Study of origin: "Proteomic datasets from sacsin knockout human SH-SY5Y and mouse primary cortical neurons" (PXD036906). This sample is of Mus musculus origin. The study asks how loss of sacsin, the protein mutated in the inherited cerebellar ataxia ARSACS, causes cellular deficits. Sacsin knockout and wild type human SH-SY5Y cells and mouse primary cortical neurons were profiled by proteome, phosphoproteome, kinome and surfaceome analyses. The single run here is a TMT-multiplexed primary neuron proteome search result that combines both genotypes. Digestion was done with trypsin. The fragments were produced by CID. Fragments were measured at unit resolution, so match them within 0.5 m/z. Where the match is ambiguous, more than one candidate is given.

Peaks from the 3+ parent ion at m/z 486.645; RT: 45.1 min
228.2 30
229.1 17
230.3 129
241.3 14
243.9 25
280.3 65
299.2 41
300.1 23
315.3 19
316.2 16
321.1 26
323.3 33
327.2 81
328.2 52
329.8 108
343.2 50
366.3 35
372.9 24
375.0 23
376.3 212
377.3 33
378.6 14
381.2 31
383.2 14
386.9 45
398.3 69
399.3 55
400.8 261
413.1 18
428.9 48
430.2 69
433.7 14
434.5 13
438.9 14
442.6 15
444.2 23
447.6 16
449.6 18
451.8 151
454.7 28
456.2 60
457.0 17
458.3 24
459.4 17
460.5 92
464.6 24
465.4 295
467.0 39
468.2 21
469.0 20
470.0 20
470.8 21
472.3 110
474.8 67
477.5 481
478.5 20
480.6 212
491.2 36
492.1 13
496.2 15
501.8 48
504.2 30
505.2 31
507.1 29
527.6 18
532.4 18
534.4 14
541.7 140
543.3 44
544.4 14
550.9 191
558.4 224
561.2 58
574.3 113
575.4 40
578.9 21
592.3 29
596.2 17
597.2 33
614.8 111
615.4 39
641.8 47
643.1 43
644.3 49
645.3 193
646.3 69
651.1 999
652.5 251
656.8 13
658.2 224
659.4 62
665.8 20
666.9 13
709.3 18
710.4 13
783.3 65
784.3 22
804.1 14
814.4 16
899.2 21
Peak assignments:
- 376.3: y1
- 658.2: y4
- 329.8: y4^2
- 558.4: y8^2
- 343.2: b1
- 456.2: b2
- 644.3: b4
- 400.8: b5^2
- 477.5: b7^2
- 541.7: b8^2
- 480.6: parent-H2O^3
- 377.3: y1 isotope
- 457.0: b2 isotope
- 659.4: y4 isotope
Sequence: (tmt)-ILSTRPGQK(tmt) - 0.99
Mods: a TMT 6/10/11-plex tag on the N-terminus and a TMT 6/10/11-plex tag on K9; Intensity explained: 31%; Bond coverage: 6 of 8; Protein: Bridge-like lipid transfer protein family member 1 (Bltp1, A2AAE1); Residues: 4885-4893; Taxon: Mus musculus; Measured neutral mass: 1456.913 Da; Order taken from the database: S3-T4, P6-G7